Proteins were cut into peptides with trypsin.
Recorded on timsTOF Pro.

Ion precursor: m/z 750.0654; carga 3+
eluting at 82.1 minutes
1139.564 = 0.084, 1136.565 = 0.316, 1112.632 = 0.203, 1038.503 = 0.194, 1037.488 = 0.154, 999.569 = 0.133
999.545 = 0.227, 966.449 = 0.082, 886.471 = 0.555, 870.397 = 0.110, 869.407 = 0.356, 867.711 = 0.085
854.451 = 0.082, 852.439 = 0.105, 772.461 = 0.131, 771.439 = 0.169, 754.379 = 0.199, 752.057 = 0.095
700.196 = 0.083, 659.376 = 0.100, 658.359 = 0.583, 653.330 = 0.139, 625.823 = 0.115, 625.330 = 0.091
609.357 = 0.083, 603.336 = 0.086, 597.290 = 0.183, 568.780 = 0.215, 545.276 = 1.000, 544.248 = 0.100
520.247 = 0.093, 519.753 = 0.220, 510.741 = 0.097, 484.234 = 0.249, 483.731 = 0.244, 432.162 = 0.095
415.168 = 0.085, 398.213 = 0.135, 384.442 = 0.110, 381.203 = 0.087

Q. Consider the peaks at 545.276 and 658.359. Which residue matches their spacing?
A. Gap 113.083: leucine or isoleucine (L/I), residue mass 113.084.

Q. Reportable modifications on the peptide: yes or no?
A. Yes. Modification list: carbamidomethylation on C19.

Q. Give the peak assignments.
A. y4 at 545.276, y5 +L at 658.359, y6 +L at 771.439, y7 +D at 886.471, y8 +L at 999.569, y9 +I at 1112.632, b3 +HFI at 398.213, b6 +PGT at 653.330, b7 +T at 754.379, b8 +D at 869.407, b9 +P at 966.449, b9++ at 483.731, b10 +A at 1037.488, b11 +V at 1136.565, b11++ at 568.780, b12++ +I at 625.330, b9++ iso1 at 484.234

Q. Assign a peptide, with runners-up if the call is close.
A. HFIPGTTDPAVILDLLPLC[+57.0215]R
Estimated confidence: almost certain, 99%

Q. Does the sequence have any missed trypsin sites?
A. Missed sites: 0.

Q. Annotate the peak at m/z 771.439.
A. Identity of m/z 771.439: y6 - the last 6 residues (LLPLCR), charge 1+.

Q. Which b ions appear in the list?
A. b3, b6, b7, b8, b9, b10, b11 and b12.